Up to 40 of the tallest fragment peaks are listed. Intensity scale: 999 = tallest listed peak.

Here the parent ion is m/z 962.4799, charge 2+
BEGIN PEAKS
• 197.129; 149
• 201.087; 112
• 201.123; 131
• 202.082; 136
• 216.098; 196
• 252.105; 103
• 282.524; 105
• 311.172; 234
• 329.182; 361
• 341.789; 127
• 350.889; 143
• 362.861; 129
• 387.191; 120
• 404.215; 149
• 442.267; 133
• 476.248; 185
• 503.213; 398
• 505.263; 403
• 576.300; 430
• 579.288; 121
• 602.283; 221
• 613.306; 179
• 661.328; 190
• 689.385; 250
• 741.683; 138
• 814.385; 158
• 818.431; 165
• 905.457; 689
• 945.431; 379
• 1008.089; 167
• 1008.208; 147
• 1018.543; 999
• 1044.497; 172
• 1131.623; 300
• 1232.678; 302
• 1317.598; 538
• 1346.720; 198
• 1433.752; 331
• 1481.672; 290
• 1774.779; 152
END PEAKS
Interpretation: TSTNSSNTIISELATQEK
Confidence: confident, 99%
Close rivals: none
Modifications: none
Chemical formula: C78H134N22O34
Monoisotopic mass: 1922.9433 Da
Mass error: +1.0 ppm
Share of listed intensity explained: 56%
Cleavages seen: 11 of 17
Taxon: Saccharomyces cerevisiae
Neutral mass: 1922.945 Da
Explained peaks: 201.123: IS internal, 202.082: NS internal, 216.098: TN internal, 311.172: NTI-H2O internal, 329.182: NTI internal, 387.191: y3-NH3, 404.215: y3, 442.267: NTII internal, 505.263: y4, 576.300: y5, 689.385: y6, 818.431: y7, 905.457: y8, 1018.543: y9, 1131.623: y10, 1232.678: y11, 1346.720: y12, 1433.752: y13

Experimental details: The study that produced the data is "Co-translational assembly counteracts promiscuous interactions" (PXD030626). The sample derives from Saccharomyces cerevisiae. Conditions of this sample: material: affinity pull-down eluate. Digestion: trypsin. Acquired on Orbitrap Fusion Lumos. Peaks come from MaxQuant's processed lists, in which most multiply charged fragments are given as 1+.